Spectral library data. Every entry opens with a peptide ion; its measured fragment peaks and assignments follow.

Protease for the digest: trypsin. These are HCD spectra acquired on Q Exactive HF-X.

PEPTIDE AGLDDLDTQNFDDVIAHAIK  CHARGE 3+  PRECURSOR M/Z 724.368
101.073 283 a2
120.082 999 immonium F
129.068 334 b2
129.104 471 y1-H2O
130.088 239 y1-NH3
136.078 176
141.067 132
143.120 443 int. GL-CO
147.115 579 y1
157.135 126
171.115 236 int. GL
187.089 145
197.131 201
201.126 347 int. LD-CO
217.084 221 int. DT
229.122 508 int. LD
230.116 279 int. TQ
231.063 154 int. DD
242.153 424 b3
244.169 916
246.126 420
249.126 134
260.200 235 y2
274.122 647
277.122 150
286.143 302 int. GLD
300.948 229
327.134 128 int. DTQ-H2O
331.238 415 y3
335.165 176
344.150 557 int. LDD
345.148 132 int. DTQ
357.180 414 b4
387.206 162
393.228 182 int. IAHA
401.171 138 int. GLDD
454.197 220 b5-H2O
459.182 269
468.299 490 y4
472.210 266 b5
539.340 755 y5
560.229 165
585.297 144 b6
621.834 135 y11²⁺
652.422 680 y6
677.356 328 y12-NH3²⁺
700.325 132 b7
736.391 383 y13²⁺
751.497 261 y7
768.388 142
768.883 172
785.397 208 y14-NH3²⁺
793.903 488 y14²⁺
824.927 247
850.448 255 y15²⁺
866.522 438 y8
907.964 237 y16²⁺
956.474 129 y17-H2O²⁺
956.965 204 y17-NH3²⁺
965.475 537 y17²⁺
981.549 856 y9
1128.621 473 y10
1173.587 149
1242.663 580 y11
Conf.: 99%

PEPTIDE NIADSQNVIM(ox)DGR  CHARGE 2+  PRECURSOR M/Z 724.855
120.083 24
129.104 56
141.104 31
147.115 51
155.120 64
175.121 33 y1
183.115 87
185.095 27
200.142 999 a2
203.069 22 int. DS
210.028 54
211.111 26 b2-NH3
216.100 26 int. SQ
219.153 34
228.137 501 b2
232.143 155 y2
282.149 29 b3-NH3
284.128 134
288.123 21
292.170 23
299.175 160 b3
302.139 213
310.180 248
347.171 82 y3
385.094 162
397.178 21 b4-NH3
414.203 42 b4
415.224 145
423.266 91
430.211 29 y4-CH4SO
437.208 157
494.209 152 y4
501.237 25 b5
508.249 30
529.138 63
543.296 53 y5-CH4SO
572.715 25
578.289 28
607.295 258 y5
609.373 32
615.286 21
642.367 25 y6-CH4SO
681.395 26
706.368 118 y6
707.362 67
716.344 21 precursor-NH3²⁺
756.412 40 y7-CH4SO
820.408 156 y7
825.379 24 b8-NH3
834.458 31
842.415 26 b8
884.467 26 y8-CH4SO
931.438 22 y8-NH3
948.469 55 y8
971.501 74 y9-CH4SO
1035.501 163 y9
1066.517 70
1086.530 88 y10-CH4SO
1133.516 23
1150.528 213 y10
1157.570 159 y11-CH4SO
1203.564 28 y11-H2O
1204.545 34 y11-NH3
1221.568 376 y11
Conf.: 99%

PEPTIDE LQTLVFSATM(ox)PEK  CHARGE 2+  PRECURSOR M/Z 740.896
104.054 70 immonium M
110.073 315
120.082 351 immonium F
129.104 135 y1-H2O
130.088 83 y1-NH3
131.119 173
136.077 154
147.115 211 y1
175.122 64
201.090 170
215.142 76
225.126 102 b2-NH3
227.104 120
230.116 323
242.153 393 b2
249.162 194
300.926 101
304.100 60
309.185 999
314.212 60 int. TLV
325.190 156 b3-H2O
343.202 199 b3
365.222 123
373.212 743 y3
405.228 79
423.242 97
433.225 78
438.276 84 b4-H2O
451.235 140
484.298 256
508.256 89
512.293 541
520.284 140
576.327 59
584.816 592
594.332 96
621.346 76
634.329 68
641.358 100
692.329 61
715.370 65 y7-CH4SO
723.404 68
724.379 111
732.395 467
779.369 133 y7
796.423 58
817.474 100
818.470 130
819.467 145
861.453 159
862.440 162 y8-CH4SO
926.442 318 y8
961.509 94 y9-CH4SO
962.519 135
974.542 79
1025.508 185 y9
1031.563 459
1091.576 77
1109.586 171
1138.595 75 y10
1168.621 152
1175.642 114 y11-CH4SO
1203.617 72
1239.641 169 y11
Conf.: 99%

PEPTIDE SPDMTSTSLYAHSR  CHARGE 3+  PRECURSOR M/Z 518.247
110.073 96 immonium H
120.083 79
129.104 311
130.088 142
136.078 714 immonium Y
147.115 260
157.099 235 a2
171.078 79
175.121 227 y1
185.094 173 b2
185.130 51
185.167 77
199.183 857
201.126 62
213.090 144
219.082 89
227.178 368
246.185 91
247.077 51
249.163 539
262.154 95 y2
277.158 245
288.208 62
300.123 177 b3
317.162 97 y5²⁺
385.094 106
395.725 62
399.216 183 y3
470.253 332 y4
489.232 110 y13³⁺
501.243 65
509.789 56
510.281 56
511.268 60 y9²⁺
531.270 146
561.790 79 y10²⁺
633.319 435 y5
635.363 121
636.367 157
646.299 282 b12²⁺
650.374 75
651.375 103
684.823 90 y12²⁺
718.362 72
719.366 87
736.413 146
737.415 219
746.406 113 y6
759.384 548
761.403 59
789.410 189
790.411 318
806.445 93
807.451 447
808.452 999
833.438 138 y7
861.476 89
872.465 74
888.464 55
889.475 109
921.537 77
922.558 54
934.486 74 y8
1021.515 74 y9
Conf.: 99%

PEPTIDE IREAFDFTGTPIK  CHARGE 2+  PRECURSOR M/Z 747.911
110.073 79
120.082 479 immonium F
129.104 686 y1-H2O
130.088 164 y1-NH3
136.077 157
147.115 433 y1
175.121 102
183.151 201 int. PI-CO
211.147 154 int. PI
212.142 61
217.137 90
230.153 168
244.169 139
245.132 81
253.170 83 b2-NH3
260.201 60 y2
283.146 51
300.908 63
300.949 197
308.176 50
309.185 999
311.144 63
357.180 55
357.254 713 y3
400.236 283
417.608 63
458.305 49 y4
515.327 55 y5
546.794 50
560.782 106 b10-H2O²⁺
576.251 62
591.284 51
595.314 51
624.275 58
633.274 123
676.388 61
690.823 74
725.896 110
730.409 63
732.379 226 b6
738.907 554 precursor-H2O²⁺
763.448 149 y7
804.442 129
828.426 54
878.061 51
879.449 110 b7
903.517 82
907.474 54
974.552 118
980.503 64 b8
999.405 60
1003.398 59
1021.418 61
1037.512 89 b9
1094.545 114
1110.581 130 a10
1120.557 139 b10-H2O
1138.568 515 b10
1185.567 103
1247.531 60
1252.643 66
1265.539 139
1320.706 66 a12
1348.705 104 b12
Conf.: 99%